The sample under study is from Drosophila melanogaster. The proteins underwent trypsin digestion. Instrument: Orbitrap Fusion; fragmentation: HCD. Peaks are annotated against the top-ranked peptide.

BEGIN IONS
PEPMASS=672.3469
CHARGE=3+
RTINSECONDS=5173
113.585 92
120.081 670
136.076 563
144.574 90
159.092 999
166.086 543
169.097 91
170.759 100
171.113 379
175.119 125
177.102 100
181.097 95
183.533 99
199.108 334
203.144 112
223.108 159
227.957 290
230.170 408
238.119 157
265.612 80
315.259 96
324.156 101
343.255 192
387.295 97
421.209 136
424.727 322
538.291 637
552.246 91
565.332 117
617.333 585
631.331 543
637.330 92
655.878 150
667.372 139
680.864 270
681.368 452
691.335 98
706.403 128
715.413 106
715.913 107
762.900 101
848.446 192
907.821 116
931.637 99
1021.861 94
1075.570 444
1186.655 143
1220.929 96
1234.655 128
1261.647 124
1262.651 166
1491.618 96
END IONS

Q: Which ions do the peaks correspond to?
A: 120.081 -> immonium F | 136.076 -> immonium Y | 159.092 -> immonium W | 166.086 -> y1 | 169.097 -> int. AP | 171.113 -> int. PT-CO | 181.097 -> int. PT-H2O | 199.108 -> int. PT | 223.108 -> y2 | 230.170 -> whole tag | 324.156 -> y3 | 421.209 -> y4 | 424.727 -> b5 2+ | 538.291 -> b7 2+ | 631.331 -> b8 2+ | 680.864 -> b9 2+ | 715.413 -> b4-H2O | 848.446 -> b5 | 1075.570 -> b7 | 1261.647 -> b8 | 1262.651 -> b8 iso1

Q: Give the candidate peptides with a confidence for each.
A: [TMT6plex]-SRPYDLNWVYAPTGF [0.99]

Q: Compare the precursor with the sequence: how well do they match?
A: Calculated m/z 672.3457 implies an error of +1.8 ppm.

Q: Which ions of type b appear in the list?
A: b5, b7, b8 and b9.

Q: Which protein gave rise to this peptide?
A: non-specific serine/threonine protein kinase (sti, M9PI41), residues 1726 to 1740.

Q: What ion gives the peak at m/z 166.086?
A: The ion at m/z 166.086 is y1, corresponding to the last residue (F), charge 1+.